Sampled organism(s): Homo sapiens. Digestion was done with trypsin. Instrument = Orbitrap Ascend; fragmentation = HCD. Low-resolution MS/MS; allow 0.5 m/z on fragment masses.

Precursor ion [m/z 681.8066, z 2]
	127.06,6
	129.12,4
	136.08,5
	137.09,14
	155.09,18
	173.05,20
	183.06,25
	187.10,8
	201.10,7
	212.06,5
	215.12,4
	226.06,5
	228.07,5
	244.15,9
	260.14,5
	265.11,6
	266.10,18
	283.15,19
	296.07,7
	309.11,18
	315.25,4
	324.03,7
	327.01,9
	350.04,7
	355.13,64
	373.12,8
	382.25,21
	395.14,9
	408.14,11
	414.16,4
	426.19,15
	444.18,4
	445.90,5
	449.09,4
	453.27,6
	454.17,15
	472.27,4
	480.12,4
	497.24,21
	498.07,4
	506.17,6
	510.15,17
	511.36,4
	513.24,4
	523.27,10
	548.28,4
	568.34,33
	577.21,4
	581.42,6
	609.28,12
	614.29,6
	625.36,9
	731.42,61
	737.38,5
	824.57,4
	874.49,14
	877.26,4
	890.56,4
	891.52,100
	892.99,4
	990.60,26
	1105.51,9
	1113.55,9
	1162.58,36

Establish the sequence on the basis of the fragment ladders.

With a charge of 2+, the precursor at m/z 681.8066 amounts to 1361.599 Da as a neutral molecule.

y series, read from the C-terminus, starting from water plus a proton (19.018):
y? 155.09: +136.07 = a stretch that the mass alone does not identify
y? 283.15: +128.06 = K/Q
y? 382.25: +99.10 = V
y? 497.24: +114.99 = D
y? 568.34: +71.10 = A
y? 731.42: +163.08 = Y
y? 891.52: +160.10 = C(+57.02)
y? 990.60: +99.08 = V
y? 1105.51: +114.91 = D
y? 1162.58: +57.07 = G
Intact peptide (MH+) less the final y ion: 200.03 = maybe A + E, or L/I + S, or T + V; order not shown

b ladder from the N-terminus, baseline proton = 1.007:
b2 201.10: +200.09 = maybe A + E, or L/I + S, or T + V; order not shown
b4 373.12: +172.02 = maybe A + T, or D + G; order not shown
b5 472.27: +99.15 = V

Reading, N- to C-terminus: {200.09}GDVC[Carbamidomethyl]YADV(K/Q){136.07} (unresolved stretches are given as masses).

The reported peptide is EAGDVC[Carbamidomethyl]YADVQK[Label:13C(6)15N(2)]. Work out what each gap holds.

- EA: calculated 200.080, observed 200.09
- K[Label:13C(6)15N(2)]: calculated 136.109, observed 136.07
The whole peptide comes to 1361.601 Da, against 1361.599 measured.

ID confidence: 99%
Interpreted peaks: 155.09 -> y1, 283.15 -> y2, 382.25 -> y3, 497.24 -> y4, 568.34 -> y5, 731.42 -> y6, 891.52 -> y7, 990.60 -> y8, 1105.51 -> y9, 1162.58 -> y10, 201.10 -> b2, 373.12 -> b4, 472.27 -> b5, 137.09 -> y1-H2O, 265.11 -> y2-H2O, 266.10 -> y2-NH3, 874.49 -> y7-NH3, 183.06 -> b2-H2O, 355.13 -> b4-H2O, 454.17 -> b5-H2O, 614.29 -> b6-H2O, 173.05 -> a2, 444.18 -> a5, 136.08 -> imm. Y, 498.07 -> y4 13C